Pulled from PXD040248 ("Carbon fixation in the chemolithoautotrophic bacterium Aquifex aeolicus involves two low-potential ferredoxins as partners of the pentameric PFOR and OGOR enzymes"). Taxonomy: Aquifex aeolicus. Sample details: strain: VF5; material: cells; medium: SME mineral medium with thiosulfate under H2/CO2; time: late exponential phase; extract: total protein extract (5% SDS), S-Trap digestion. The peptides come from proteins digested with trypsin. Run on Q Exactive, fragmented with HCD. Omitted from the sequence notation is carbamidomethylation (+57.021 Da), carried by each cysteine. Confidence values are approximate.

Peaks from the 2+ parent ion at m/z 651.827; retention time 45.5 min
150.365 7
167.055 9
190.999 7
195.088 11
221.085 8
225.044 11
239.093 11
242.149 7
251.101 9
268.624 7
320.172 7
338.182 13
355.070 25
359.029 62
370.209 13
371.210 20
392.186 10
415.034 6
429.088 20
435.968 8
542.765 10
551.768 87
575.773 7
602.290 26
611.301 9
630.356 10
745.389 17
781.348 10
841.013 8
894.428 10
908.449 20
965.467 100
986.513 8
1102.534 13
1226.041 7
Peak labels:
630.356 → y(6)
745.389 → y(7) +D
908.449 → y(8) +Y
965.467 → y(9) +G
1102.534 → y(10) +H
551.768 → y(10)^2
602.290 → y(11)^2 +T
338.182 → b(3) +VTH
542.765 → y(10)-H2O^2
320.172 → b(3)-H2O
195.088 → internal HG
Plausible peptides:
- VTHGYDEGVGLR: very high, 99%
Molecular formula: C56H87N17O19; Calculated monoisotopic mass: 1301.6364 Da; Intensity explained: 51%; Protein: TldD protein (tldD, O67819); Taxon: Aquifex aeolicus; Measured neutral mass: 1301.639 Da